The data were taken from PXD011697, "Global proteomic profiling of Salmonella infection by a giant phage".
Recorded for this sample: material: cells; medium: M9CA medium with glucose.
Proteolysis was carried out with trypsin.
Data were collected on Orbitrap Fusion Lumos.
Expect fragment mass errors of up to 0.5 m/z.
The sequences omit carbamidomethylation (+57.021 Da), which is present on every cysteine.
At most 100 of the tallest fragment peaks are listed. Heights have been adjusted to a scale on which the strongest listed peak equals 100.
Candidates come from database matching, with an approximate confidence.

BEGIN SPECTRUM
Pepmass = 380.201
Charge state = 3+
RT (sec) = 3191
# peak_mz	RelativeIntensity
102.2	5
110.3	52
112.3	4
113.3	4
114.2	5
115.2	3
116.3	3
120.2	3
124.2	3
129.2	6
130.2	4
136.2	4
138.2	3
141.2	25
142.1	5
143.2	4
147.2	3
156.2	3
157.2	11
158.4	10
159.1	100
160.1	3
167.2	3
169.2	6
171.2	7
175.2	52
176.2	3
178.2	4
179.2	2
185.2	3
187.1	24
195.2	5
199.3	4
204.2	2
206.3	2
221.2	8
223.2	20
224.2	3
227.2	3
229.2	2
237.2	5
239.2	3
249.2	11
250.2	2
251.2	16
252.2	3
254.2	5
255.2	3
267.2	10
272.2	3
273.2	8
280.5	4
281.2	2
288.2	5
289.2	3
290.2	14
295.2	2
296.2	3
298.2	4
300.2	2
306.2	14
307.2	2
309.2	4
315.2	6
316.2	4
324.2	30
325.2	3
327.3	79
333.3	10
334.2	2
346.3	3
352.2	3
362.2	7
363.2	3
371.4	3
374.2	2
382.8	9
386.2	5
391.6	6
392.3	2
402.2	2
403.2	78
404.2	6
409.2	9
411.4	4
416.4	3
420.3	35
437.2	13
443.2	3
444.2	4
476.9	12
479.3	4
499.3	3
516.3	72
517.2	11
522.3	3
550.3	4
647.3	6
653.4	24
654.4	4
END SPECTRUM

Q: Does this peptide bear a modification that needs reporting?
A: Nope.

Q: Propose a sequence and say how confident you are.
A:
1. DALGEHILDR - 0.99

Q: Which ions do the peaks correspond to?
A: 110.3 imm(H); 157.2 y(1)-H2O; 159.1 a(2); 175.2 y(1); 187.1 b(2); 273.2 y(2)-NH3; 290.2 y(2); 300.2 b(3); 327.3 y(5)++; 382.8 y(6)-H2O++; 403.2 y(3); 404.2 y(3) iso1; 420.3 y(7)++; 476.9 y(8)++; 516.3 y(4); 517.2 y(4) iso1; 653.4 y(5); 654.4 y(5) iso1

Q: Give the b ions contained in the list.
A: b2 and b3.

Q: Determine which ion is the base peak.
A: m/z: 159.1 | Ion: a(2) | Description: the first 2 residues (DA), charge 1+, minus CO

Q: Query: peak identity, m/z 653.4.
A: m/z 653.4: y(5), the last 5 residues (HILDR), charge 1+.